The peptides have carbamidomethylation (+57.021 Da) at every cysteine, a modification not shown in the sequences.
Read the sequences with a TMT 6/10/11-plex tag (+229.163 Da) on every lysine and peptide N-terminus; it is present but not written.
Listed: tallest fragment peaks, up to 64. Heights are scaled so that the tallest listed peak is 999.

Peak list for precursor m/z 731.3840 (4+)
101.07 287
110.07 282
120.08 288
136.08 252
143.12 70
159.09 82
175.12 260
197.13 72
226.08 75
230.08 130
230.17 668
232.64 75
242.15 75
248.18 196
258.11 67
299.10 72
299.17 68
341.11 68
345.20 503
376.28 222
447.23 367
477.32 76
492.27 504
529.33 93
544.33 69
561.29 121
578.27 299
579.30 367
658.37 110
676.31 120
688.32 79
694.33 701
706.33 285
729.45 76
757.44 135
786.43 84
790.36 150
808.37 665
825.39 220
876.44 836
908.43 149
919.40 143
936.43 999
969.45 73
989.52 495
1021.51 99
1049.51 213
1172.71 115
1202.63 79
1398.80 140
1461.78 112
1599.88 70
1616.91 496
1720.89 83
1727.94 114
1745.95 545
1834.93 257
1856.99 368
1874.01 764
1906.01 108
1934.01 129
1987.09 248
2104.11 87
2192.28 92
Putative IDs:
1. N[Deamidated]FSDNQLQEGKNVIGLQMGTNR (99%)
Modified residues: deamidation on N1 | Calculated mass: 2921.5071 Da | Mass error: -0.1 ppm | Matched intensity: 83% | Source protein: Transgelin-2 (TAGLN2, P37802) | Residues: 161-182 | Stretches of unproven order: G10-K11, G19-N21
Peak labels:
101.07 287 immonium Q
110.07 282 unknown
120.08 288 immonium F
136.08 252 unknown
143.12 70 unknown
159.09 82 unknown
175.12 260 y1
197.13 72 unknown
226.08 75 unknown
230.08 130 int. DN
230.17 668 whole tag
232.64 75 unknown
242.15 75 int. QL
248.18 196 unknown
258.11 67 int. QE
299.10 72 unknown
299.17 68 int. GLQ
341.11 68 unknown
345.20 503 b1
376.28 222 unknown
447.23 367 y4
477.32 76 unknown
492.27 504 b2
529.33 93 int. GKN
544.33 69 int. EGK
561.29 121 b3-H2O
578.27 299 y5
579.30 367 b3
658.37 110 int. EGKN
676.31 120 b4-H2O
688.32 79 y6-H2O
694.33 701 b4
706.33 285 y6
729.45 76 unknown
757.44 135 unknown
786.43 84 unknown
790.36 150 b5-H2O
808.37 665 b5
825.39 220 unknown
876.44 836 y8
908.43 149 a6
919.40 143 b6-NH3
936.43 999 b6
969.45 73 unknown
989.52 495 y9
1021.51 99 a7
1049.51 213 b7
1172.71 115 unknown
1202.63 79 y11
1398.80 140 unknown
1461.78 112 unknown
1599.88 70 y13-NH3
1616.91 496 y13
1720.89 83 b11
1727.94 114 y14-H2O
1745.95 545 y14
1834.93 257 b12
1856.99 368 y15-NH3
1874.01 764 y15
1906.01 108 a13
1934.01 129 b13
1987.09 248 y16
2104.11 87 b15
2192.28 92 unknown

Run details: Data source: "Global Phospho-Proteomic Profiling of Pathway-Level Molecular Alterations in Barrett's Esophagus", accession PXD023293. Species sampled: Homo sapiens. Digestion: trypsin. MS/MS acquired on Q Exactive HF-X. Multiply charged fragments may be listed at their singly charged m/z, since the data were charge-deconvoluted.